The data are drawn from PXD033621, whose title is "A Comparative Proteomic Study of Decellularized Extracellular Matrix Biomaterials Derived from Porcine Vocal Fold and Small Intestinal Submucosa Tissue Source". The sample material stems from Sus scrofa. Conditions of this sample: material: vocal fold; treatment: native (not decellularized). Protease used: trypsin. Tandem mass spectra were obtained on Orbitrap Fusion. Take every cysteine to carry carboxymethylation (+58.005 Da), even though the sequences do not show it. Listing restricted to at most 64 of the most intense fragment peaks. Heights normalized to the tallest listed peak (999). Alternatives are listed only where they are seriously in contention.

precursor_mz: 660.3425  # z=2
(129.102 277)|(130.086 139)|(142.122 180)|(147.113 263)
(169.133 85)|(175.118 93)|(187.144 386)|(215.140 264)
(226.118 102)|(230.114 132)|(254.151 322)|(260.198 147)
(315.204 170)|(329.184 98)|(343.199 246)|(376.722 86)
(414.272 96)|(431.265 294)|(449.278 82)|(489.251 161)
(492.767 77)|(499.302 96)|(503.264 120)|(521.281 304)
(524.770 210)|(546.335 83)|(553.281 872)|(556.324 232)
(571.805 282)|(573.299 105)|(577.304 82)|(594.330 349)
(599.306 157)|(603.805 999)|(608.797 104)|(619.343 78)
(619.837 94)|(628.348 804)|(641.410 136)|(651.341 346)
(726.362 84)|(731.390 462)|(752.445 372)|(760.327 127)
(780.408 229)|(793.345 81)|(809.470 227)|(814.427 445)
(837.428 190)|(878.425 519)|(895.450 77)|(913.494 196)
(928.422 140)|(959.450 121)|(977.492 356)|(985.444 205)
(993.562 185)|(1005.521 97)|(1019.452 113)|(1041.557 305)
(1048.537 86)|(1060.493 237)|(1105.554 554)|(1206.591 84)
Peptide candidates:
1. LTGAVM[Oxidation]HYGNLK: 99%
Elemental formula: C58H94N16O17S
Theoretical neutral mass: 1318.6704 Da
Precursor mass error: +0.1 ppm
Intensity explained: 72%
Cleavages seen: 10 of 11
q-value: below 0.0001
Measured neutral mass: 1318.670 Da
Order taken from the database: G9-N10
Labelled peaks:
y11++: 603.805
y10++: 553.281
precursor-CH4SO++: 628.348
y10: 1105.554
y7: 878.425
y6: 731.390
y7-CH4SO: 814.427
a2: 187.144
y8: 977.492
y5: 594.330
precursor-H2O++: 651.341
b3-H2O: 254.151
y10-CH4SO: 1041.557
y10-CH4SO++: 521.281
y4: 431.265
y11-CH4SO++: 571.805
y1-H2O: 129.102
b2: 215.140
y1: 147.113
b4: 343.199
b10: 1060.493
y9++: 524.770
y8-CH4SO: 913.494
a4: 315.204
y8++: 489.251
y2: 260.198
y1-NH3: 130.086
int TGA: 230.114
int TGAV: 329.184
y9: 1048.537
b7: 726.362
y11: 1206.591
y5-NH3: 577.304
y9-CH4SO++: 492.767